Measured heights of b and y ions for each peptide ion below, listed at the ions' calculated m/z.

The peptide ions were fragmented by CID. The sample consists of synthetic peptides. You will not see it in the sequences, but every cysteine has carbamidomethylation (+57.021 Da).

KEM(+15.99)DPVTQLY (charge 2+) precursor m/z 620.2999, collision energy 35
182.081 3 y1
258.145 1 b2
295.165 9 y2
309.134 1 b5(2+)
358.668 1 b6(2+)
405.180 4 b3
409.192 1 b7(2+)
423.224 4 y3
473.221 7 b8(2+)
524.271 10 y4
529.763 100 b9(2+)
716.328 18 b6
720.393 4 y6
817.376 10 b7
835.420 1 y7
945.435 23 b8
982.455 1 y8
1058.519 12 b9
1111.498 1 y9

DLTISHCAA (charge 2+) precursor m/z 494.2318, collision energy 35
161.092 2 y2
229.118 28 b2
273.110 1 y5(2+)
321.123 6 y3
330.166 24 b3
334.174 1 b6(2+)
380.176 20 y7(2+)
414.189 3 b7(2+)
436.718 45 y8(2+)
443.250 11 b4
449.708 100 b8(2+)
458.182 17 y4
530.282 4 b5
545.214 51 y5
658.298 40 y6
667.341 5 b6
759.345 79 y7
827.372 7 b7
898.409 21 b8

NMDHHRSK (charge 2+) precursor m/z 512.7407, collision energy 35
147.113 3 y1
234.145 10 y2
246.091 19 b2
264.156 3 y4(2+)
318.121 1 b5(2+)
332.686 99 y5(2+)
361.118 23 b3
390.199 67 y6(2+)
390.246 67 y3
396.172 8 b6(2+)
439.688 100 b7(2+)
455.719 15 y7(2+)
498.177 28 b4
527.305 48 y4
635.235 23 b5
664.364 93 y5
779.391 25 y6
791.337 18 b6
878.369 28 b7
910.431 1 y7

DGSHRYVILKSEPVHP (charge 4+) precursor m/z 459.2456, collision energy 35
173.056 4 b2
185.087 4 b5(3+)
199.077 5 b4(2+)
225.129 12 y4(2+)
239.442 1 b6(3+)
253.130 6 y2
260.088 3 b3
265.145 2 y7(3+)
272.465 2 b7(3+)
277.128 7 b5(2+)
289.650 1 y5(2+)
302.840 1 y8(3+)
310.159 2 b8(3+)
333.166 7 y6(2+)
340.534 3 y9(3+)
352.198 9 y3
358.659 16 b6(2+)
373.557 7 y10(3+)
397.147 13 b4
397.214 13 y7(2+)
408.193 42 b7(2+)
419.563 14 b11(3+)
427.912 6 y11(3+)
449.251 58 y4
453.756 4 y8(2+)
462.577 1 b12(3+)
464.735 15 b8(2+)
479.945 24 y12(3+)
494.928 8 b13(3+)
510.298 18 y9(2+)
521.277 42 b9(2+)
525.632 60 y13(3+)
527.951 11 b14(3+)
553.248 9 b5
554.642 29 y14(3+)
559.832 49 y10(2+)
573.637 100 b15(3+)
573.649 100 y15(3+)
578.293 9 y5
585.325 27 b10(2+)
641.364 9 y11(2+)
665.325 13 y6
693.362 7 b12(2+)
716.311 4 b6
719.414 2 y12(2+)
741.889 2 b13(2+)
787.944 3 y13(2+)
791.423 69 b14(2+)
793.420 5 y7
815.379 8 b7
906.504 1 y8
928.464 10 b8
1041.548 10 b9
1169.643 1 b10

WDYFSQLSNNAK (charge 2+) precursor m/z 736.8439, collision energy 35
218.150 2 y2
302.114 22 b2
323.680 1 y6(2+)
332.193 6 y3
431.225 1 y8(2+)
446.236 24 y4
465.177 32 b3
504.759 1 y9(2+)
533.268 81 y5
586.291 23 y10(2+)
612.245 21 b4
643.804 2 y11(2+)
646.352 56 y6
699.277 12 b5
774.410 29 y7
827.336 18 b6
861.442 100 y8
940.420 34 b7
1008.511 67 y9
1027.452 11 b8
1141.495 4 b9
1171.574 51 y10
1255.538 4 b10
1286.601 7 y11
1326.575 8 b11

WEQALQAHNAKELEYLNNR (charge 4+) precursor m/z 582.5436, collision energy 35
175.119 2 y1
202.106 1 y3(2+)
258.648 6 y4(2+)
289.162 7 y2
316.129 35 b2
340.180 10 y5(2+)
393.544 3 y9(3+)
403.205 40 y3
417.223 6 y10(3+)
426.551 3 b11(3+)
444.188 9 b3
455.237 3 y11(3+)
461.243 6 y7(2+)
469.565 11 b12(3+)
500.923 10 y12(3+)
507.260 6 b13(3+)
515.225 10 b4
516.289 35 y4
539.757 9 b9(2+)
550.274 23 b14(3+)
567.289 49 y14(3+)
575.275 20 b10(2+)
589.812 8 y9(2+)
628.309 13 b5
639.323 3 b11(2+)
642.323 7 b16(3+)
679.352 47 y5
680.338 23 b17(3+)
682.352 29 y11(2+)
703.844 6 b12(2+)
714.363 100 y18(3+)
718.352 10 b18(3+)
750.881 43 y12(2+)
760.386 13 b13(2+)
786.400 23 y13(2+)
808.395 18 y6
824.908 21 b14(2+)
827.405 2 b7
906.971 9 y15(2+)
921.479 6 y7
962.981 1 b16(2+)
964.464 2 b8
1006.519 1 y17(2+)
1020.003 1 b17(2+)
1050.521 4 y8
1077.024 1 b18(2+)
1149.544 1 b10
1178.616 1 y9
1500.755 1 y12

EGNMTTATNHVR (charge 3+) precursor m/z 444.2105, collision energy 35
175.119 1 y1
187.071 1 b2
206.127 1 y3(2+)
263.148 1 y4(2+)
274.187 1 y2
301.114 1 b3
313.672 4 y5(2+)
349.191 6 y6(2+)
399.714 31 y7(2+)
411.246 1 y3
432.155 100 b4
450.238 18 y8(2+)
515.759 8 y9(2+)
525.289 1 y4
529.222 1 b10(2+)
533.202 1 b5
572.780 2 y10(2+)
578.756 1 b11(2+)
601.291 1 y11(2+)
626.337 2 y5
634.250 1 b6
697.374 2 y6
705.287 1 b7
798.422 1 y7
806.335 1 b8
1057.437 1 b10

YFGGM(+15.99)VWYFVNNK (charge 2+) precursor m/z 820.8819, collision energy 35
261.156 6 y2
311.139 12 b2
368.160 3 b3
375.199 37 y3
425.182 2 b4
474.267 38 y4
535.277 2 y8(2+)
572.217 9 b5
621.336 80 y5
637.305 6 y10(2+)
665.816 15 y11(2+)
671.286 33 b6
739.350 28 y12(2+)
784.399 100 y6
857.365 37 b7
970.478 91 y7
1020.428 41 b8
1069.547 42 y8
1167.497 25 b9
1216.582 13 y9
1266.565 42 b10
1273.603 13 y10
1330.625 85 y11
1380.608 7 b11
1477.693 2 y12
1494.651 6 b12

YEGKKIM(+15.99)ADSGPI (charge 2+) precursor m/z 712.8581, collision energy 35
229.155 50 y2
286.176 10 y3
293.113 8 b2
350.135 3 b3
373.208 24 y4
469.244 2 b8(2+)
474.247 1 y9(2+)
478.230 10 b4
488.235 8 y5
526.758 14 b9(2+)
538.294 4 y10(2+)
559.272 15 y6
566.805 100 y11(2+)
570.274 9 b10(2+)
598.784 11 b11(2+)
606.325 14 b5
631.326 9 y12(2+)
647.311 14 b12(2+)
706.308 2 y7
719.409 10 b6
819.392 12 y8
866.444 22 b7
937.481 20 b8
947.487 23 y9
1052.508 82 b9
1075.582 8 y10
1132.603 28 y11
1139.540 17 b10
1196.562 43 b11
1261.646 1 y12